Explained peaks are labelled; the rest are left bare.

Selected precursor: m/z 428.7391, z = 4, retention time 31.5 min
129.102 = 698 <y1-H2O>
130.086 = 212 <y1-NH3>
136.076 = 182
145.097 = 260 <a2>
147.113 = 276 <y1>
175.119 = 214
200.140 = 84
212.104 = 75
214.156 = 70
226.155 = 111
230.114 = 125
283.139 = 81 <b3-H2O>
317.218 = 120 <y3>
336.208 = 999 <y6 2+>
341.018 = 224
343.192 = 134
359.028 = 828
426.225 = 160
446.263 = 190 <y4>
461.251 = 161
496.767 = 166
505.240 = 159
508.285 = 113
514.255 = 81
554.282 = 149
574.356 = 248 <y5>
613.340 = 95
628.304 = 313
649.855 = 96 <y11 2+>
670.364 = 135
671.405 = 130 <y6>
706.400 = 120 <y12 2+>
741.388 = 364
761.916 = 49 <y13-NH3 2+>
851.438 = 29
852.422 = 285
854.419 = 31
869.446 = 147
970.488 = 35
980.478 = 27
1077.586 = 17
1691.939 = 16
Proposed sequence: ATQINIREDPKEGIK (confidence 0.99)
Theoretical neutral mass: 1710.9264 Da; Error: +0.5 ppm; Bond coverage: 7 of 14; From protein: Chromosome-associated kinesin KIF4 (Kif4, P33174); Protein positions: 159-173; Species: Mus musculus; Order taken from the database: A1-Q3, N5-D9, G13-I14

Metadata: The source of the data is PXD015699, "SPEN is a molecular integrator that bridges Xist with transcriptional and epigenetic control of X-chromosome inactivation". The sample analysed here came from Mus musculus. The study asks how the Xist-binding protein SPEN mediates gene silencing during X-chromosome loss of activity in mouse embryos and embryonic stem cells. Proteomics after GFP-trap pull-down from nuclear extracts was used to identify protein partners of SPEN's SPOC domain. Sample conditions: material: nuclear extract; extract: GFP-trap immunoprecipitate. The digesting enzyme was trypsin. These are HCD spectra acquired on Q Exactive HF-X.